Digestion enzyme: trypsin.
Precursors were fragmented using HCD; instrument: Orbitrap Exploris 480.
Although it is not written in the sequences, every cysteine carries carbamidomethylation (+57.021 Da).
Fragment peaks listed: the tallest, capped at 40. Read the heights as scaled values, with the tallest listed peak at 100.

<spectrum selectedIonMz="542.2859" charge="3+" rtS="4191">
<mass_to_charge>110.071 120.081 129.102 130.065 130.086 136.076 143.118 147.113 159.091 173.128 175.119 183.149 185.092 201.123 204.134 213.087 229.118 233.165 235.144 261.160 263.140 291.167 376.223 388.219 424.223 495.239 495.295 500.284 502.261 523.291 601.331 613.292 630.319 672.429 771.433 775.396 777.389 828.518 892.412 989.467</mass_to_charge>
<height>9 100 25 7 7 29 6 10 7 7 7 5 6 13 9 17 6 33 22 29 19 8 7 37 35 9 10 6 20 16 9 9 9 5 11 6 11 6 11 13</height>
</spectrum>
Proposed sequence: FIYVIPDFQNPSGK
P(correct): 99%
PTMs: none
Residues whose order the peaks leave open: F1-I2
Peak annotations: y1 (147.113), y2 (204.134), y3 (291.167), y4 (388.219), y5 (502.261), y6 (630.319), y7 (777.389), y8 (892.412), y9 (989.467), y9²⁺ (495.239), b2 (261.160), b3 (424.223), b4 (523.291), y1-H2O (129.102), y1-NH3 (130.086), y6-NH3 (613.292), a2 (233.165), a4 (495.295), int PS (185.092), int PD (213.087), int YV-CO (235.144), int YV (263.140), int IYV (376.223), Imm-F (120.081), Imm-Y (136.076)